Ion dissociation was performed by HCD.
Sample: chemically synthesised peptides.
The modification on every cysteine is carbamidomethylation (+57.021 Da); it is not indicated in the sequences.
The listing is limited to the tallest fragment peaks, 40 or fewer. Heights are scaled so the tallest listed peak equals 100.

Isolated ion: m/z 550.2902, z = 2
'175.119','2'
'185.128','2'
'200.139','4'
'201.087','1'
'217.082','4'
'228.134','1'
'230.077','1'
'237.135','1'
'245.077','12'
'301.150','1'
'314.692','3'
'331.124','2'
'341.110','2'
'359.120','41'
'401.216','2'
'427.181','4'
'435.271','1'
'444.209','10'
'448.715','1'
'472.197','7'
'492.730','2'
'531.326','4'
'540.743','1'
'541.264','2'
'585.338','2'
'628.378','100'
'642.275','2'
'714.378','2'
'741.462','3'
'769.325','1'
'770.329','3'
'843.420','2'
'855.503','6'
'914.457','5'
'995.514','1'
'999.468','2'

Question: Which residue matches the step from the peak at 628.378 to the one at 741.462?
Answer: Gap 113.084: leucine or isoleucine (L/I), residue mass 113.084.

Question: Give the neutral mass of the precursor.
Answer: 1098.566 Da [(m/z − 1.00728) × 2].

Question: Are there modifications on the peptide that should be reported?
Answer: No, nothing to report.

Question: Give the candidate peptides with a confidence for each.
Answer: DENIPGTVVR [99%]

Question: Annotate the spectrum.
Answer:
y1+: 175.119
y5+: 531.326
y6+: 628.378
y6++: 314.692
y7+: 741.462
y8+: 855.503
b2+: 245.077
b3+: 359.120
b3-H2O+: 341.110
a2+: 217.082
a3+: 331.124
int. NI-CO: 200.139
int. NI: 228.134
Further peaks fit a co-eluting peptide: AIAEELAPER/2 at m/z 549.79, with b2+ 185.128, y3+ 401.216, y5+ 585.338, y6+ 714.378, y7+ 843.420, y8+ 914.457